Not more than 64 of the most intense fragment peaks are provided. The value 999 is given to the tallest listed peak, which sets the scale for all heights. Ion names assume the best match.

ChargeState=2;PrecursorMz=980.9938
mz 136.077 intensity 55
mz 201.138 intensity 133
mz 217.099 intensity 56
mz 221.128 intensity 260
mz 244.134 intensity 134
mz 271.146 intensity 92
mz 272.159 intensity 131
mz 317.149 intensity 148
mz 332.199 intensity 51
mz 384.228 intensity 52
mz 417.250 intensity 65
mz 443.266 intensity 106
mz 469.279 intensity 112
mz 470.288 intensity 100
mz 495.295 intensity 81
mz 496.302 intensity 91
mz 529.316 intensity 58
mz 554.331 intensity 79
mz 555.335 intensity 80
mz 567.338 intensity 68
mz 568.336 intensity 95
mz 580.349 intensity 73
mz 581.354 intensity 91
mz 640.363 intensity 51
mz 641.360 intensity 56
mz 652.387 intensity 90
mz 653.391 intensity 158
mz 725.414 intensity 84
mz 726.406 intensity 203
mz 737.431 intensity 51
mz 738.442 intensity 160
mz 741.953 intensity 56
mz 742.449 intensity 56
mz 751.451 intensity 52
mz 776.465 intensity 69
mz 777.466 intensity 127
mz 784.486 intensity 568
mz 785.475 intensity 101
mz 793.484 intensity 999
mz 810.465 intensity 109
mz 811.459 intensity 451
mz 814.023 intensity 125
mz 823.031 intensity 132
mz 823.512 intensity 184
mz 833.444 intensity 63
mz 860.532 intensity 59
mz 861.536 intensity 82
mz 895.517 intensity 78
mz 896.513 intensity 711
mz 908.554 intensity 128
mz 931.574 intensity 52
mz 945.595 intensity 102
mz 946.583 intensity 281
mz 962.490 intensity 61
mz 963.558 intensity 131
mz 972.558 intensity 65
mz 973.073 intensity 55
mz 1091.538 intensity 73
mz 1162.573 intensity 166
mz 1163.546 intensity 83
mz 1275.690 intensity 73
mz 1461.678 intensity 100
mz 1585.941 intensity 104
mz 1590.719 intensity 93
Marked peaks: y8 at 833.44, y9 at 962.49, y10 at 1091.54, y11 at 1162.57, b3 at 272.16
First choice: SALVEGEIAEEAAEKATSR
Confidence: 90%
Modifications: none
Error: -1.0 ppm
Explained intensity: 6%
Observed mass: 1959.973 Da
Residues the ladder does not order: S1-L3, V4-I8, A12-R19

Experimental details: Species sampled: Homo sapiens. Sample details: material: blood serum; clinical group: healthy; extract: endogenous peptides (below 10 kDa ultrafiltrate, C18 desalted). Undigested sample; no protease applied. The peptides were measured on Q Exactive HF.